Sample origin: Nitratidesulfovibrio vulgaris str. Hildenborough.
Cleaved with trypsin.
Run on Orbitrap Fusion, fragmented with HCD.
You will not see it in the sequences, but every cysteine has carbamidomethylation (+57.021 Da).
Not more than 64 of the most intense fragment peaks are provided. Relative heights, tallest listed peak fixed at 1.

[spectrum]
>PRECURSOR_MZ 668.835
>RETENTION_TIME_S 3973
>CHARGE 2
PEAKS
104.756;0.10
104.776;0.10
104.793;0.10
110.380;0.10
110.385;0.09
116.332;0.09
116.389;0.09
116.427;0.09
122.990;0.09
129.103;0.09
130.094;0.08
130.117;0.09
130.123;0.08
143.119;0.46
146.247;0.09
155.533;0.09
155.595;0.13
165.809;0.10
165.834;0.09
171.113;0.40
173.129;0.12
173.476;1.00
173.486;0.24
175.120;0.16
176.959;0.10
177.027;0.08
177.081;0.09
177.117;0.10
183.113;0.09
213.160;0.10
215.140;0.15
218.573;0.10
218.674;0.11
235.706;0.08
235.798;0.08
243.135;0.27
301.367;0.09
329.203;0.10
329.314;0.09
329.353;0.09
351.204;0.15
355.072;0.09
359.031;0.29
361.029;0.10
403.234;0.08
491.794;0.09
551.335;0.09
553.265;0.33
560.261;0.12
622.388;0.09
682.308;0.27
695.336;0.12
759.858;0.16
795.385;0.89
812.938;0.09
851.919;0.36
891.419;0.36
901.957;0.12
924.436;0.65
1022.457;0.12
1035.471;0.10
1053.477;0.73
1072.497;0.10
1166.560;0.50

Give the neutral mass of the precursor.
With 1.00728 as the proton mass, (m/z − 1.00728) × 2 = 1335.655 Da.

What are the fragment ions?
mz,ion
351.204,y3+
553.265,y5+
682.308,y6+
795.385,y7+
924.436,y8+
1053.477,y9+
1166.560,y10+
171.113,b2+
129.103,y1-H2O+
1035.471,y9-H2O+
143.119,a2+

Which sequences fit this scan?
AVIEELESDGFK [99%]

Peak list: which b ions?
b2.

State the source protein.
DUF1009 domain-containing protein (DVU_2365, Q729I5), residues 106 to 117.

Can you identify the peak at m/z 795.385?
The identity of the m/z 795.385 peak is y7+: the last 7 residues (LESDGFK), charge 1+.

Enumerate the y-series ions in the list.
y3, y5, y6, y7, y8, y9 and y10.